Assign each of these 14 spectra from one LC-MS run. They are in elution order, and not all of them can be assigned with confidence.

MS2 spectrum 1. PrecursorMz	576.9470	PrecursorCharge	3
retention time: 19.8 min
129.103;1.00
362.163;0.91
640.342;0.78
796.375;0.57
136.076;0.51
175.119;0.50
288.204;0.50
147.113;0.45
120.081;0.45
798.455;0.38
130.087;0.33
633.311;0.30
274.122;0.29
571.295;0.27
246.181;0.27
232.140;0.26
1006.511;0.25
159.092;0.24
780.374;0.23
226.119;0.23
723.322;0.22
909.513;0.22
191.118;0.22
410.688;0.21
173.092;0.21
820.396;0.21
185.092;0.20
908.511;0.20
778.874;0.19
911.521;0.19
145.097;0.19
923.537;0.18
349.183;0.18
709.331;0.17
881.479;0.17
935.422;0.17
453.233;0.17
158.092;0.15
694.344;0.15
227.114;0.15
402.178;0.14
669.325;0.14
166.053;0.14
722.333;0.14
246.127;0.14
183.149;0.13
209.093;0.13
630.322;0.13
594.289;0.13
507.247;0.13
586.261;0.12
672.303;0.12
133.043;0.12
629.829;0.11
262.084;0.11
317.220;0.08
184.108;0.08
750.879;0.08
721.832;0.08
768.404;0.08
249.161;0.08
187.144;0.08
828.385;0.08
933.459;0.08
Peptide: HGREQDPLYGSWQR, very likely
Modified residues: none
Intensity explained: 27%
Precursor neutral mass: 1727.819 Da
Order not shown by the fragments: H1-D6, G10-Q13
Ions assigned:
m/z 136.076: Imm-Y
m/z 158.092: y1-NH3
m/z 159.092: Imm-W
m/z 175.119: y1
m/z 362.163: b6(2+)
m/z 402.178: b7-NH3(2+)
m/z 410.688: b7(2+)
m/z 633.311: y5
m/z 723.322: b6
m/z 796.375: y6
m/z 933.459: b8
m/z 1006.511: y8

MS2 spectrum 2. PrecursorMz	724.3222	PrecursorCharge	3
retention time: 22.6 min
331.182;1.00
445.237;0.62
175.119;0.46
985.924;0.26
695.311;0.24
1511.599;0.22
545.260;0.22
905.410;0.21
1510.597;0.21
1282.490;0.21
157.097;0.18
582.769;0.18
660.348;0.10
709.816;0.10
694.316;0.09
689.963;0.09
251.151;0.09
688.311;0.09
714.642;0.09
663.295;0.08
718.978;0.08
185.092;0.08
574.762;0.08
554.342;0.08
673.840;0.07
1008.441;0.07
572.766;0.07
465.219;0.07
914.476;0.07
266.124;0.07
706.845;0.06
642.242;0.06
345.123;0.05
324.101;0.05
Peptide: SPC[Carbamidomethyl]YIDRDC[Carbamidomethyl]DLDVAC[Carbamidomethyl]RR, very likely
Modified residues: carbamidomethylation on C3, carbamidomethylation on C9 and carbamidomethylation on C15
Intensity explained: 71%
Precursor neutral mass: 2169.945 Da
Order not shown by the fragments: Y4-D8, C9-D10, L11-D12, V13-R16
Ions assigned:
m/z 157.097: a2
m/z 175.119: y1
m/z 185.092: b2
m/z 324.101: internal-C[Carbamidomethyl]Y
m/z 331.182: y5(2+)
m/z 345.123: b3
m/z 445.237: y7(2+)
m/z 545.260: y4-NH3
m/z 582.769: y9(2+)
m/z 695.311: y16(3+)
m/z 709.816: y11-NH3(2+)
m/z 905.410: y14-NH3(2+)
m/z 1282.490: b10
m/z 1510.597: b12
m/z 1511.599: b12 iso1

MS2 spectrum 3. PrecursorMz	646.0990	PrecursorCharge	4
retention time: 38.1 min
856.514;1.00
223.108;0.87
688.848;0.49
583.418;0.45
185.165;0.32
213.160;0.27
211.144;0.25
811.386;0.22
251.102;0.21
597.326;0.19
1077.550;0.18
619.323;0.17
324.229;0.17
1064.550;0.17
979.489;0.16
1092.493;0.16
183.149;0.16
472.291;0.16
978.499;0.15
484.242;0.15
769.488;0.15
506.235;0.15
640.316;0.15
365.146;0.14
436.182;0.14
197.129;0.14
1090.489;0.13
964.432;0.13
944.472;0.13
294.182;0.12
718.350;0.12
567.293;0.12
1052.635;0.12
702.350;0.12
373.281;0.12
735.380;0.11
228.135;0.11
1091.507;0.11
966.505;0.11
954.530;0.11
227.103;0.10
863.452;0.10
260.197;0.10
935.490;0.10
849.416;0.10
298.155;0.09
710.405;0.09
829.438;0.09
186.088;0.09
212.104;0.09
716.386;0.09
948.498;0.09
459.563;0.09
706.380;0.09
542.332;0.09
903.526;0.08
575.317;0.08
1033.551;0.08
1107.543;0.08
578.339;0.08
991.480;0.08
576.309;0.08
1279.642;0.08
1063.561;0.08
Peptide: SYNAQNQQRPLTQPVSGEPLLLK, very likely
Modified residues: none
Intensity explained: 34%
Precursor neutral mass: 2580.367 Da
Order not shown by the fragments: S1-Y2, Q5-Q13, P14-V15, G17-E18, P19-L20, L22-K23
Ions assigned:
m/z 223.108: a2
m/z 251.102: b2
m/z 260.197: y2
m/z 324.229: internal-PLL
m/z 365.146: b3
m/z 373.281: y3
m/z 436.182: b4
m/z 583.418: y5
m/z 769.488: y7
m/z 856.514: y8
m/z 991.480: b18-NH3(2+)
m/z 1052.635: y10

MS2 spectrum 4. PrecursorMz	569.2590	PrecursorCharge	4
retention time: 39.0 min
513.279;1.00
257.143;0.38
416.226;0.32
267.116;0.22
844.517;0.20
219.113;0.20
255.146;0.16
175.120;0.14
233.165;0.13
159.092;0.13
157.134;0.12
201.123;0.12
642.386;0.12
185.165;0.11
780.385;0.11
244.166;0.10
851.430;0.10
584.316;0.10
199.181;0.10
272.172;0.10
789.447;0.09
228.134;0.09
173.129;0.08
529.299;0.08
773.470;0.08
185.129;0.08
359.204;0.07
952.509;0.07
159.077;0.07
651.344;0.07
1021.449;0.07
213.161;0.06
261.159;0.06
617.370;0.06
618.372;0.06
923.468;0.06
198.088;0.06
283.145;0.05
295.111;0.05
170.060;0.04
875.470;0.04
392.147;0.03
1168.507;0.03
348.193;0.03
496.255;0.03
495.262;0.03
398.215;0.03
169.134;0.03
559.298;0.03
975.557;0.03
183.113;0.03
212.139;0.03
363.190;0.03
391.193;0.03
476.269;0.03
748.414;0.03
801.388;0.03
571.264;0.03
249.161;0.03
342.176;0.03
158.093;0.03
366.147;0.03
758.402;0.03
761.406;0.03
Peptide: INNC[Carbamidomethyl]KFDEFFSAGC[Carbamidomethyl]APGSPR, near certain
Modified residues: carbamidomethylation on C4 and carbamidomethylation on C14
Intensity explained: 45%
Precursor neutral mass: 2273.007 Da
Order not shown by the fragments: I1-N2, C4-E8, F10-C14
Ions assigned:
m/z 158.093: y1-NH3
m/z 159.077: internal-SA
m/z 175.120: y1
m/z 228.134: b2
m/z 255.146: y2-NH3
m/z 257.143: y5(2+)
m/z 272.172: y2
m/z 342.176: b3
m/z 359.204: y3
m/z 392.147: internal-FDE
m/z 398.215: y4-H2O
m/z 416.226: y4
m/z 495.262: y5-H2O
m/z 496.255: y5-NH3
m/z 513.279: y5
m/z 584.316: y6
m/z 1021.449: b8
m/z 1168.507: b9
Probably co-isolated: ALYFISPTPK/2 at m/z 568.82, with b2 185.129, y2 244.166, b3 348.193, y5 529.299, y6 642.386, y7 789.447, y8 952.509

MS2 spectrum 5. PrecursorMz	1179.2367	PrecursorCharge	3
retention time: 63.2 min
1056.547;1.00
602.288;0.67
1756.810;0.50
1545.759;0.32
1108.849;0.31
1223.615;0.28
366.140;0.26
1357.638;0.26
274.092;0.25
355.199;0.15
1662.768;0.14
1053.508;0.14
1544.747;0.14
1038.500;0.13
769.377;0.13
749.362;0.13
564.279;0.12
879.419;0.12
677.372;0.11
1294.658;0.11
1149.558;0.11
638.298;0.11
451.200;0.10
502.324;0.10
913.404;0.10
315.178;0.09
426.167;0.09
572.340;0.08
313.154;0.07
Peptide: VIPDWKEQEWNPEKPDSYAGIFHFNFWR, toss-up
Precursor neutral mass: 3534.688 Da
Ions assigned:
m/z 355.199: internal-PEK
m/z 769.377: y5
m/z 1053.508: y7
m/z 1149.558: y8-NH3
m/z 1223.615: y9
m/z 1294.658: y10
m/z 1544.747: y12
m/z 1756.810: y14

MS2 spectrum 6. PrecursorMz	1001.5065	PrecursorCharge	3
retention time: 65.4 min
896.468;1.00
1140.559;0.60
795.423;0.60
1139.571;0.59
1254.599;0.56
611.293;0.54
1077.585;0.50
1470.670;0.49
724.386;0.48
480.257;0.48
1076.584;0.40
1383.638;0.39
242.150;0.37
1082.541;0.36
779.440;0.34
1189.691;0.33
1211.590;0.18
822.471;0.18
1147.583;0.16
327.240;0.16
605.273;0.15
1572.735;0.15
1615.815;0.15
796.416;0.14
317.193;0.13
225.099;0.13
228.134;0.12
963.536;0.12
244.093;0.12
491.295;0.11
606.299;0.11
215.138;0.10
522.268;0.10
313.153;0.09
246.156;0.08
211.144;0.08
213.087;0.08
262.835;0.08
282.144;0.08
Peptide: LAGILSHSPSLLNETSENGWTALMYAAR, very likely
Modified residues: none
Intensity explained: 53%
Precursor neutral mass: 3001.498 Da
Order not shown by the fragments: L1-G3, I4-S8, P9-S10, N13-N18, A27-R28
Ions assigned:
m/z 225.099: internal-SH
m/z 228.134: internal-LN
m/z 242.150: b3
m/z 244.093: internal-NE
m/z 246.156: y2
m/z 317.193: y3
m/z 480.257: y4
m/z 611.293: y5
m/z 724.386: y6
m/z 779.440: b8
m/z 795.423: y7
m/z 896.468: y8
m/z 963.536: b10
m/z 1082.541: y9
m/z 1139.571: y10
m/z 1189.691: b12

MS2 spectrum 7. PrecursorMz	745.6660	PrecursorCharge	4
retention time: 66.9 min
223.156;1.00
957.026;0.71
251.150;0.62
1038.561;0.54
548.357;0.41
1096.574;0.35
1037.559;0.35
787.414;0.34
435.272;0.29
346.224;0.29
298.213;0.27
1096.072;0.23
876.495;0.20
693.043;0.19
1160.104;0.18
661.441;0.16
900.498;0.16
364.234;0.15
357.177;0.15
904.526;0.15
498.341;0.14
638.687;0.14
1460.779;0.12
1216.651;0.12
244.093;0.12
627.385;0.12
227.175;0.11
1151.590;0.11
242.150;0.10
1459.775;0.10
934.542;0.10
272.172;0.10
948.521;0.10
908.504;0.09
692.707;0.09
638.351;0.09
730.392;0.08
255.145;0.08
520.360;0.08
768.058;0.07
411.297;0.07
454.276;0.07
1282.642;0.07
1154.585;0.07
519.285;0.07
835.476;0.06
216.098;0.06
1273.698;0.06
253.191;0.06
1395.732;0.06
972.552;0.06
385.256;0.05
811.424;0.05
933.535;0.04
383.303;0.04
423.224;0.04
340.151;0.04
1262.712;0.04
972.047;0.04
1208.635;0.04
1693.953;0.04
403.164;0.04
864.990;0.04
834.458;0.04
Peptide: HILAILQDYPSLRPPIDHLC[Carbamidomethyl]ELLPR, near certain
Modified residues: carbamidomethylation on C20
Intensity explained: 90%
Precursor neutral mass: 2978.635 Da
Order not shown by the fragments: H1-I2, L12-R13, P14-D17, P24-R25
Ions assigned:
m/z 216.098: internal-QD-CO
m/z 223.156: a2
m/z 227.175: internal-IL
m/z 242.150: internal-LQ
m/z 244.093: internal-QD
m/z 251.150: b2
m/z 255.145: y2-NH3
m/z 272.172: y2
m/z 298.213: internal-ILA
m/z 346.224: b3-H2O
m/z 357.177: internal-LQD
m/z 364.234: b3
m/z 385.256: y3
m/z 403.164: internal-LC[Carbamidomethyl]E
m/z 411.297: internal-ILAI
m/z 423.224: internal-PPID
m/z 435.272: b4
m/z 454.276: internal-PSLR
m/z 498.341: y4
m/z 519.285: y8(2+)
m/z 520.360: a5
m/z 548.357: b5
m/z 627.385: y5
m/z 638.351: y16(3+)
m/z 638.687: y16(3+) iso1
m/z 661.441: b6
m/z 692.707: y17(3+)
m/z 693.043: y17(3+) iso1
m/z 730.392: y12(2+)
m/z 787.414: y6
m/z 811.424: y20(3+)
m/z 864.990: y14(2+)
m/z 900.498: y7
m/z 904.526: b8
m/z 908.504: y15(2+)
m/z 948.521: y16-NH3(2+)
m/z 957.026: y16(2+)
m/z 972.047: b17(2+)
m/z 972.552: b17(2+) iso1
m/z 1037.559: y8
m/z 1038.561: y17(2+)
m/z 1096.072: y18(2+)
m/z 1096.574: y18(2+) iso1
m/z 1151.590: y19-NH3(2+)
m/z 1160.104: y19(2+)
m/z 1216.651: y20(2+)
m/z 1459.775: y12
m/z 1460.779: y12 iso1

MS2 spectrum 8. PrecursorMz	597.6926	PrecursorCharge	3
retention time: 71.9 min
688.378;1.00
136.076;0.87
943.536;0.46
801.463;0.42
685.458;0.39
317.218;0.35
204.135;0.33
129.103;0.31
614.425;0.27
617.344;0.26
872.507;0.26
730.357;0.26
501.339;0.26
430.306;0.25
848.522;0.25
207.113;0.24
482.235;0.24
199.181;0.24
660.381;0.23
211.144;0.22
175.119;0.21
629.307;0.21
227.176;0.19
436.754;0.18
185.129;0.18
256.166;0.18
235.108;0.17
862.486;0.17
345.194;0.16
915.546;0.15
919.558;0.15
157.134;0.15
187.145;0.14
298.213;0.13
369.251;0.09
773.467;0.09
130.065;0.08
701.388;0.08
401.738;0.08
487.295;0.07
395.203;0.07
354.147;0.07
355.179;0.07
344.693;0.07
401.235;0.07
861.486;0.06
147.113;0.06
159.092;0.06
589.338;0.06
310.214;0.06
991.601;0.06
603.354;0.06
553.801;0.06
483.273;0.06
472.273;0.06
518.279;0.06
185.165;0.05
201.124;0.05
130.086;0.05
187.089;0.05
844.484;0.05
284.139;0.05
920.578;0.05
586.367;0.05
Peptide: RPYTVAIAAYALALLGK, near certain
Modified residues: none
Intensity explained: 75%
Precursor neutral mass: 1790.056 Da
Order not shown by the fragments: R1-T4
Ions assigned:
m/z 129.103: y1-H2O
m/z 130.086: y1-NH3
m/z 136.076: Imm-Y
m/z 147.113: y1
m/z 157.134: internal-AI-CO
m/z 185.129: internal-AI
m/z 199.181: internal-LL-CO
m/z 201.124: internal-TV
m/z 204.135: y2
m/z 207.113: internal-AY-CO
m/z 227.176: internal-LL
m/z 235.108: internal-AY
m/z 256.166: internal-AIA
m/z 298.213: internal-LAL
m/z 317.218: y3
m/z 344.693: b6(2+)
m/z 369.251: internal-ALAL
m/z 401.235: b7(2+)
m/z 430.306: y4
m/z 436.754: b8(2+)
m/z 472.273: b9(2+)
m/z 487.295: y10-NH3(2+)
m/z 501.339: y5
m/z 518.279: b4
m/z 553.801: b10(2+)
m/z 614.425: y6
m/z 617.344: b5
m/z 660.381: a6
m/z 685.458: y7
m/z 688.378: b6
m/z 773.467: a7
m/z 801.463: b7
m/z 848.522: y8
m/z 872.507: b8
m/z 915.546: a9
m/z 919.558: y9
m/z 943.536: b9

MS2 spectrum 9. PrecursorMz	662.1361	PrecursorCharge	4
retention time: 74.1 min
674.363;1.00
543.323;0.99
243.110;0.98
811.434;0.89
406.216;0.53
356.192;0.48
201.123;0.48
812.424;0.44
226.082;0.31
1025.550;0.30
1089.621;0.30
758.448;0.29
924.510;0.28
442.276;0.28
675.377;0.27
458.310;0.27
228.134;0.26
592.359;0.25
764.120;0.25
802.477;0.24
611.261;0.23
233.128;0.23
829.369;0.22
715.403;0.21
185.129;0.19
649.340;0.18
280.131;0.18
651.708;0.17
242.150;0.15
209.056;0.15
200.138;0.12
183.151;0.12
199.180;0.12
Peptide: NQLLNIFARPSLVALALHMTPGLR, very likely
Modified residues: none
Intensity explained: 66%
Precursor neutral mass: 2644.515 Da
Order not shown by the fragments: N1-Q2, L4-A16, P21-R24
Ions assigned:
m/z 185.129: internal-AL
m/z 200.138: internal-LN-CO
m/z 201.123: internal-SL
m/z 226.082: b2-NH3
m/z 228.134: internal-LN
m/z 242.150: internal-QL
m/z 243.110: b2
m/z 356.192: b3
m/z 406.216: y7(2+)
m/z 442.276: y4
m/z 543.323: y5
m/z 674.363: y6
m/z 675.377: b12-H2O(2+)
m/z 764.120: y21(3+)
m/z 811.434: y7
m/z 924.510: y8

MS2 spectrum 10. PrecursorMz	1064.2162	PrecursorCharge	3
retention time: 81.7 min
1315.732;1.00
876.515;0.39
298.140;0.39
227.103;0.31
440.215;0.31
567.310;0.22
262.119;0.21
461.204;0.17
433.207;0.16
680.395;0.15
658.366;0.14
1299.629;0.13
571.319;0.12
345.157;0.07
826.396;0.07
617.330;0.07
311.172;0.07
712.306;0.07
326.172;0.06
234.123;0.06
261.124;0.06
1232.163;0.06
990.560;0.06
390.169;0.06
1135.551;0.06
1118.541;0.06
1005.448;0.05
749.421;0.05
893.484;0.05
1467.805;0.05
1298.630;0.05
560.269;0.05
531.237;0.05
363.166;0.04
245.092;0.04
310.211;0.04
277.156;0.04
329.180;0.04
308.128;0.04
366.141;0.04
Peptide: NFTWYLNTIYPEAYVPDLNPVISGYIK, very likely
Modified residues: none
Intensity explained: 83%
Precursor neutral mass: 3189.627 Da
Order not shown by the fragments: N1-F2, W4-Y5, L6-V15, P16-L18, P20-V21, S23-K27
Ions assigned:
m/z 227.103: internal-PE
m/z 234.123: a2
m/z 245.092: b2-NH3
m/z 261.124: internal-YP
m/z 262.119: b2
m/z 277.156: internal-YL
m/z 298.140: internal-PEA
m/z 310.211: internal-PVI
m/z 311.172: internal-NPV
m/z 326.172: internal-PDL
m/z 329.180: internal-LNT
m/z 345.157: b3-H2O
m/z 363.166: b3
m/z 390.169: internal-YPE
m/z 440.215: internal-PDLN
m/z 461.204: internal-YPEA
m/z 531.237: b4-H2O
m/z 560.269: internal-PEAYV
m/z 567.310: y5
m/z 617.330: internal-PVISGY
m/z 658.366: y12(2+)
m/z 680.395: y6
m/z 712.306: b5
m/z 876.515: y8
m/z 990.560: y9
m/z 1135.551: b9-H2O
m/z 1298.630: b10-H2O
m/z 1315.732: y12

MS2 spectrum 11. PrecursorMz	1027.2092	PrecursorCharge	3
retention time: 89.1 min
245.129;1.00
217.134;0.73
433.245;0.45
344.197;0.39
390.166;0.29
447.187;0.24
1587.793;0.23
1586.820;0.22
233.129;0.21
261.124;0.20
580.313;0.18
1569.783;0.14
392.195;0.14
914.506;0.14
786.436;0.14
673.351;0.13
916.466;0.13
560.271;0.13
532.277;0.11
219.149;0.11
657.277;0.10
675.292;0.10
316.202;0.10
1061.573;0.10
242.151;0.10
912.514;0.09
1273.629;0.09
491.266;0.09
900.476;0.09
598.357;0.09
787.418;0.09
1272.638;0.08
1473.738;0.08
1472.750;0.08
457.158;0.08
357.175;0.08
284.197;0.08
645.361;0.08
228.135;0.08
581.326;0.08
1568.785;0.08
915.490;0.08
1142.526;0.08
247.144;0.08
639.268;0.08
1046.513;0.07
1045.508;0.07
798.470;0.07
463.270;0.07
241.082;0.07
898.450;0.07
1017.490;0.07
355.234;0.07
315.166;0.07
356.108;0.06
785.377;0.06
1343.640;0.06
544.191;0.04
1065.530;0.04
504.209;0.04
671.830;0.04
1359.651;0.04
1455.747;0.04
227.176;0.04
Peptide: EEDTSLKLENLSLNPYEGLLLQFPFVA, very likely
Modified residues: none
Intensity explained: 43%
Precursor neutral mass: 3078.606 Da
Order not shown by the fragments: E1-L6, K7-L8, N10-L11, N14-Q22, P24-A27
Ions assigned:
m/z 241.082: b2-H2O
m/z 284.197: internal-GLL
m/z 315.166: internal-NLS
m/z 344.197: internal-PFV
m/z 355.234: internal-LLQ
m/z 356.108: b3-H2O
m/z 357.175: internal-LEN
m/z 390.166: internal-PYE
m/z 392.195: internal-FPF
m/z 433.245: y4
m/z 447.187: internal-PYEG
m/z 457.158: b4-H2O
m/z 491.266: internal-FPFV
m/z 504.209: internal-NPYE
m/z 544.191: b5-H2O
m/z 560.271: internal-PYEGL
m/z 580.313: y5
m/z 657.277: b6-H2O
m/z 671.830: b12-NH3(2+)
m/z 675.292: b6
m/z 785.377: b7-H2O
m/z 898.450: b8-H2O
m/z 916.466: b8
m/z 1045.508: b9
m/z 1046.513: b9 iso1
m/z 1142.526: b10-NH3
m/z 1272.638: b11
m/z 1359.651: b12
m/z 1472.750: b13
m/z 1568.785: b14-H2O
m/z 1569.783: b14-NH3

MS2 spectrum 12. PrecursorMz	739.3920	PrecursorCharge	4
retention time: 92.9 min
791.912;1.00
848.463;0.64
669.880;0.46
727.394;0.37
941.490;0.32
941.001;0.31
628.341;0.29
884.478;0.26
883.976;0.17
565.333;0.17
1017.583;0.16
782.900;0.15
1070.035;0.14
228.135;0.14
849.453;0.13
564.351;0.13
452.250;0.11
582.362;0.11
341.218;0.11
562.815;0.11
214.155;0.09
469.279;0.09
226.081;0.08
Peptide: QILNLYAEENAIEDTIFYLGEALRR, very likely
Modified residues: none
Intensity explained: 82%
Precursor neutral mass: 2953.539 Da
Order not shown by the fragments: Q1-N4, Y6-A7, T15-I16, F17-R25
Ions assigned:
m/z 214.155: a2
m/z 228.135: internal-LN
m/z 341.218: internal-ILN
m/z 452.250: b4-NH3
m/z 469.279: b4
m/z 562.815: y9(2+)
m/z 564.351: b5-H2O
m/z 565.333: b5-NH3
m/z 582.362: b5
m/z 669.880: y11(2+)
m/z 727.394: y12(2+)
m/z 782.900: y13-H2O(2+)
m/z 791.912: y13(2+)
m/z 848.463: y14(2+)
m/z 883.976: y15(2+)
m/z 884.478: y15(2+) iso1
m/z 941.001: y16(2+)
m/z 1070.035: y18(2+)

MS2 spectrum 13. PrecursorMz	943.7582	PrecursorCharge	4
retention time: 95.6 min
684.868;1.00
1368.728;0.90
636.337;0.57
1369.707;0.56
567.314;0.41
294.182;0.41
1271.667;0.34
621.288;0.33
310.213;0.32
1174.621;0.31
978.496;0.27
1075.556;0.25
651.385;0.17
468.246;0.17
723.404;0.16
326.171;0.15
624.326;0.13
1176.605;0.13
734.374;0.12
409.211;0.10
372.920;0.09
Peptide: AADPLVGVFLWGVAHSINELSQVPPPVMLLPDDFK, very likely
Modified residues: none
Intensity explained: 81%
Precursor neutral mass: 3771.004 Da
Order not shown by the fragments: A1-L5, G7-V8, F9-V23, P26-V27, M28-L29, P31-D32, F34-K35
Ions assigned:
m/z 294.182: y2
m/z 310.213: internal-PLV
m/z 326.171: internal-DPL
m/z 409.211: y3
m/z 468.246: b5
m/z 567.314: b6
m/z 621.288: y5
m/z 636.337: y11(2+)
m/z 684.868: y12(2+)
m/z 723.404: b8
m/z 734.374: y6
m/z 978.496: y8
m/z 1174.621: y10
m/z 1271.667: y11
m/z 1368.728: y12

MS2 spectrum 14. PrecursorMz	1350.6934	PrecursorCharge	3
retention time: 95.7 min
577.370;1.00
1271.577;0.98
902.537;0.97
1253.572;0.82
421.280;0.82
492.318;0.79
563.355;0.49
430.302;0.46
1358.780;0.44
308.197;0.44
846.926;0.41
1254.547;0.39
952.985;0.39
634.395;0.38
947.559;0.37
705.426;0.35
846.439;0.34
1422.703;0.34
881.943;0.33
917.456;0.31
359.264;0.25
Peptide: LSGQGYC[Carbamidomethyl]FSASLPPLLAAAAIEALNIM[Oxidation]EENPDIFAVLK, toss-up
Precursor neutral mass: 4049.058 Da
Ions assigned:
m/z 308.197: internal-LPP
m/z 359.264: y3
m/z 421.280: internal-LPPL
m/z 430.302: y4
m/z 492.318: internal-PPLLA
m/z 563.355: internal-PPLLAA
m/z 577.370: y5
m/z 902.537: y8
m/z 1253.572: b12-H2O
m/z 1254.547: b12-NH3
m/z 1271.577: b12

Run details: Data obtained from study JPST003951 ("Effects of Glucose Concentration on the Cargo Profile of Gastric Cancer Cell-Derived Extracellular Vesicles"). Sample: Mus musculus. Conditions of this sample: strain: GAN-KP gastric cancer cells; material: extracellular vesicles from conditioned medium. The peptides result from digestion with trypsin. Measured on Q Exactive.